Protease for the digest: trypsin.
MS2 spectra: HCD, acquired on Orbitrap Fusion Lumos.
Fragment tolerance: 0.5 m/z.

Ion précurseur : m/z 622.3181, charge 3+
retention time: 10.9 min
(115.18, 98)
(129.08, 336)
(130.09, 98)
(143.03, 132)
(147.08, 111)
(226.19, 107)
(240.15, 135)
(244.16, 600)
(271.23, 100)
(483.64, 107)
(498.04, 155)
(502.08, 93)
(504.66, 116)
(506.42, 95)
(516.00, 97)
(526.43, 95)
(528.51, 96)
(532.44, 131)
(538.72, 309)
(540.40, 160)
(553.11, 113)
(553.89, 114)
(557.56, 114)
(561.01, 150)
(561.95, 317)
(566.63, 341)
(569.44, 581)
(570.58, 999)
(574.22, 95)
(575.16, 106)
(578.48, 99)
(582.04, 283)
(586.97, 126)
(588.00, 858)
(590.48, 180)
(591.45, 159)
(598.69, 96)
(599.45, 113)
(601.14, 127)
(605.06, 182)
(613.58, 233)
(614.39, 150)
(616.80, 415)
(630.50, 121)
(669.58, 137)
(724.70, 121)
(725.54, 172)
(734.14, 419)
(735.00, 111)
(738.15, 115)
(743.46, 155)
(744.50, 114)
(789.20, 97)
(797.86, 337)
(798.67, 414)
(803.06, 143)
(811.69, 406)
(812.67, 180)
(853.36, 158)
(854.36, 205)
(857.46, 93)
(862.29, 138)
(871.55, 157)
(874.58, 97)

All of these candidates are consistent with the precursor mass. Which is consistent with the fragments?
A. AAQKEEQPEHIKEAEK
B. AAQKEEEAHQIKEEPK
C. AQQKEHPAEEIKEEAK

Select B (AAQKEEEAHQIKEEPK). Matched ions (b and y): 13 for A, 20 for B and 2 for C.

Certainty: 99%
Ion assignments: 244.16 -> y2 | 734.14 -> y12(2+) | 811.69 -> b14(2+) | 797.86 -> y13(2+) | 129.08 -> y1-18 | 561.95 -> b10(2+) | 605.06 -> y10(2+) | 540.40 -> y9(2+) | 871.55 -> y7 | 498.04 -> b9(2+) | 743.46 -> y6 | 862.29 -> y14(2+) | 669.58 -> y11(2+) | 143.03 -> b2 | 630.50 -> y5 | 147.08 -> y1 | 226.19 -> y2-18 | 271.23 -> b3 | 115.18 -> a2 | 857.46 -> b8 | 502.08 -> y4